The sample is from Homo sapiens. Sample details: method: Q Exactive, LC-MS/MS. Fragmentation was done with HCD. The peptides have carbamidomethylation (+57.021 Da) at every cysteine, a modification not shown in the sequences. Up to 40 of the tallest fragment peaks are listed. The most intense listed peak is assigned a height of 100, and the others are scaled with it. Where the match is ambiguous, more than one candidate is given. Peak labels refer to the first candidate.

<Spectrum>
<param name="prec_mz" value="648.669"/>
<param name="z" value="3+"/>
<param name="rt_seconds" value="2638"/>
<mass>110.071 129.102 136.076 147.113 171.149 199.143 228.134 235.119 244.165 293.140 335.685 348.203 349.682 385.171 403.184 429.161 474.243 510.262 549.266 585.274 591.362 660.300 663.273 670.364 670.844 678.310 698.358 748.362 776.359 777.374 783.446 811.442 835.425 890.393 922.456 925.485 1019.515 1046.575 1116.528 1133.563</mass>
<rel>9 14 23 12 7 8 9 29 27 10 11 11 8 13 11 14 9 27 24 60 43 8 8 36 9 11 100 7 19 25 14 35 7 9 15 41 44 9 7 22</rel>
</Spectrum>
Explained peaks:
110.07 imm(H)
129.10 y1-H2O
147.11 y1
228.13 int IN
235.12 int PH
244.17 y2
293.14 b5(2+)
348.20 int PHL
349.68 b6(2+)
429.16 int PSED
510.26 y9(2+)
585.27 b5
591.36 y5
663.27 int PSEDPH
670.36 a6
698.36 b6
783.45 a7
811.44 b7
835.43 y7
922.46 y8
925.49 b8
1019.52 y9
1116.53 y10-NH3
1133.56 y10
Candidate: DRQGQIINPSEDPHLPK
Posterior probability: 99%
PTMs: none; Source protein: 2-oxoisovalerate dehydrogenase subunit alpha, mitochondrial (BCKDHA, P12694); Protein positions: 83-99; Species: Homo sapiens; Order taken from the database: D1-Q5, E11-D12, P13-L15